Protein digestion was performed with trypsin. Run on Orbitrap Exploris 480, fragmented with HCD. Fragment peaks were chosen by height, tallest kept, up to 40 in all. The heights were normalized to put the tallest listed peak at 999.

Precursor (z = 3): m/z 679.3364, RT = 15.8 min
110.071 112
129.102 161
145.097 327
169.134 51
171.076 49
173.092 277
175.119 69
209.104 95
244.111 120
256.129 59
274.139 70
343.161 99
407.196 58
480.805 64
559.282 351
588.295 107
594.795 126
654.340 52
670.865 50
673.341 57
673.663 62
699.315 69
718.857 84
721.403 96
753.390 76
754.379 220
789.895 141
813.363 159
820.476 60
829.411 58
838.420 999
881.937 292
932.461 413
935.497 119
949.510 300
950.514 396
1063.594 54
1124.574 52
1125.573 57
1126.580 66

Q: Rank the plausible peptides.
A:
1. TATSPAAEDEKDVSKVTMR (0.99)

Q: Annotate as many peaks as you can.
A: 175.119 (y1) | 721.403 (y6) | 820.476 (y7) | 935.497 (y8) | 1063.594 (y9) | 654.340 (y11^2+) | 718.857 (y12^2+) | 754.379 (y13^2+) | 789.895 (y14^2+) | 838.420 (y15^2+) | 881.937 (y16^2+) | 588.295 (y16^3+) | 932.461 (y17^2+) | 173.092 (b2) | 274.139 (b3) | 829.411 (y15-H2O^2+) | 256.129 (b3-H2O) | 343.161 (b4-H2O) | 145.097 (a2) | 673.341 (parent-H2O^3+) | 673.663 (parent-NH3^3+)